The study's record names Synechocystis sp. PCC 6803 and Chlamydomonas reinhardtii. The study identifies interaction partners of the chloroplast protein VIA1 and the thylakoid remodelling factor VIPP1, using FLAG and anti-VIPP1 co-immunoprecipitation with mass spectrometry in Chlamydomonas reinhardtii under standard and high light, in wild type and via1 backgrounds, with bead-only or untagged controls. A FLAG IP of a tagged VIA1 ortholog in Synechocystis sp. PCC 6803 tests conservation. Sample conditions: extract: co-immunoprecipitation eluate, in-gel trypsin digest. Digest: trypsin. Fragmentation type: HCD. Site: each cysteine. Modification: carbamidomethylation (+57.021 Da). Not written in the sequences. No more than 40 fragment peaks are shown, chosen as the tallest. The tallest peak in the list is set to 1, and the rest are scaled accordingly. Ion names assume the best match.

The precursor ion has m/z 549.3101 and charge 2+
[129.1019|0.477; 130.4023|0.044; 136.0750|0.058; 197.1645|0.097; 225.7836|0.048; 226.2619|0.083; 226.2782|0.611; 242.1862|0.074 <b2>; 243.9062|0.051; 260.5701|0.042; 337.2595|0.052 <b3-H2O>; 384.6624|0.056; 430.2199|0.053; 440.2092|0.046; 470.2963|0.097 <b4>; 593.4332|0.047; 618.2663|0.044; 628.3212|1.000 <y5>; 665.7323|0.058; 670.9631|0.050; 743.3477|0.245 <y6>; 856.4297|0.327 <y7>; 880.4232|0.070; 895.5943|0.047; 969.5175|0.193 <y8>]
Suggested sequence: KLIDPVCPR [99%]
Intensity explained: 50%
Backbone bonds with an ion: 4 of 8
Observed mass: 1096.606 Da